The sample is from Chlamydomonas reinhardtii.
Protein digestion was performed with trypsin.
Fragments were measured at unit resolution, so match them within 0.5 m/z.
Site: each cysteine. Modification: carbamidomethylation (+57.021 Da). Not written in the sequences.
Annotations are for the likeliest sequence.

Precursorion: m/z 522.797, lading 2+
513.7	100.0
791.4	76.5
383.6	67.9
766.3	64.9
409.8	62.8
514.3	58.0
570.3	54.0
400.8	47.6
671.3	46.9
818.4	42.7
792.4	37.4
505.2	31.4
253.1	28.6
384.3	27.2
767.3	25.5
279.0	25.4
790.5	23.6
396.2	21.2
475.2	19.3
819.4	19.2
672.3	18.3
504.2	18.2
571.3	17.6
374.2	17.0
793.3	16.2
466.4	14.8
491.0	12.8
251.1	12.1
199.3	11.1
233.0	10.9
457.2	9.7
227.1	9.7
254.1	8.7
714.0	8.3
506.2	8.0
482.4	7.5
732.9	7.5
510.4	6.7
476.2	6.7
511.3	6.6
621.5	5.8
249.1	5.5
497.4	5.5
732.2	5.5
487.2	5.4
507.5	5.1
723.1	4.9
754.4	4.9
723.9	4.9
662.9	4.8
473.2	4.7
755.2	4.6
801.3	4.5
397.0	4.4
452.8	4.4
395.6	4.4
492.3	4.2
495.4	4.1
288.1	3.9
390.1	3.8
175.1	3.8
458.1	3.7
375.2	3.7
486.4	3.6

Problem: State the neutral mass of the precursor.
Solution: 1043.579 Da, which is the difference m/z − 1.00728 multiplied by 2.

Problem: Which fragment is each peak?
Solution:
* 175.1 = y1 +R
* 288.1 = y2 +I
* 473.2 = y4 +GQ
* 570.3 = y5 +P
* 671.3 = y6 +T
* 818.4 = y7 +M(ox)
* 409.8 = y7++
* 466.4 = y8++ +L
* 227.1 = b2 +LL
* 374.2 = b3 +M(ox)
* 475.2 = b4 +T
* 801.3 = y7-NH3
* 457.2 = b4-H2O
* 199.3 = a2
* 513.7 = p-H2O++
* 375.2 = b3 isotope
* 458.1 = b4-H2O isotope
* 476.2 = b4 isotope
* 571.3 = y5 isotope
* 672.3 = y6 isotope
* 819.4 = y7 isotope

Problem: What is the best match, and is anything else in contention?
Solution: LLM(ox)TPGQIR
Assignment confidence: confident, 99%
Close rivals: none in contention

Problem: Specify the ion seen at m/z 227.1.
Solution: For m/z 227.1, the assignment is b2: the first 2 residues (LL), charge 1+.

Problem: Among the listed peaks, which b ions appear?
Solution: b2, b3 and b4.

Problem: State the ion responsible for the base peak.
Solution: Assignment for m/z 513.7: p-H2O++, i.e. the whole peptide after loss of water.